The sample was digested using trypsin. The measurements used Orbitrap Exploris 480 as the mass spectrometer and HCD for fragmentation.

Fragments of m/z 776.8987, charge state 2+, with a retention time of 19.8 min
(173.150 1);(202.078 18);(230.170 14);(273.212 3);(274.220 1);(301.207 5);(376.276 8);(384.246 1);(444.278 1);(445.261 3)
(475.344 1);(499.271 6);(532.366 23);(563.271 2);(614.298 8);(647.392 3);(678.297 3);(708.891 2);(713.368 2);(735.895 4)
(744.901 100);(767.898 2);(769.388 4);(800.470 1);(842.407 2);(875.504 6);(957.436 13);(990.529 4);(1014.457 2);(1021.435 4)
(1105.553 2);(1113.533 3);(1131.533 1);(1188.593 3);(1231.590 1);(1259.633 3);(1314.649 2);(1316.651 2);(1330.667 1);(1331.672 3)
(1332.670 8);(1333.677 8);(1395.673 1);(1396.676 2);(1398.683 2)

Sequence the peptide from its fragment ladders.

Charge 2+ and m/z 776.8987 put the neutral mass of the precursor at 1551.783 Da.

Stepping through the y ions from the C-terminus, beginning from water plus a proton (19.018):
y1 376.276: +357.258 = K(+229.16)
y2 475.344: +99.068 = V
y3 532.366: +57.022 = G
y4 647.392: +115.026 = D
y6 875.504: +228.112 = possibly D + L/I, or E + V, or M + P (order not shown)
y7 990.529: +115.025 = D
y8 1105.553: +115.024 = D
Remainder from the last y ion to MH+: 447.24 = possibly A + M(+15.99), or M + S, after taking off the terminal +229.16 (order not shown)

The b-ion series, read from the N-terminus, with a start of 1.007 (one proton):
b1 301.207: +300.200 = A with the terminal +229.16
b3 563.271: +262.064 = possibly D + M(+15.99), or M + M (order not shown)
b4 678.297: +115.026 = D
b(n) 1021.435: +343.138 = a gap that this step does not resolve
What is left from the last b ion to MH+ less water: 513.34 = possibly K(+229.16) + R (order not shown)

Across the two ladders, b 301.207 to the complement of y 1105.553: 147.04 = M(+15.99)

Partial sequence: [+229.1629]-AM[+15.9949]DD{228.112}DGVK[+229.1629].

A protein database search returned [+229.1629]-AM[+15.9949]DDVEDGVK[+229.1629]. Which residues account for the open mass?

Gap 228.112 -> VE (228.111)
Whole peptide: calculated 1551.786 Da, measured 1551.783.

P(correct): 99%
What each peak is: 376.276 y1; 475.344 y2; 532.366 y3; 647.392 y4; 875.504 y6; 990.529 y7; 1105.553 y8; 301.207 b1; 563.271 b3; 678.297 b4; 1021.435 b7; 1188.593 y9-CH4SO; 384.246 b2-CH4SO; 499.271 b3-CH4SO; 614.298 b4-CH4SO; 713.368 b5-CH4SO; 842.407 b6-CH4SO; 957.436 b7-CH4SO; 1014.457 b8-CH4SO; 1113.533 b9-CH4SO; 273.212 a1; 744.901 precursor-CH4SO++; 767.898 precursor-H2O++; 230.170 cleaved tag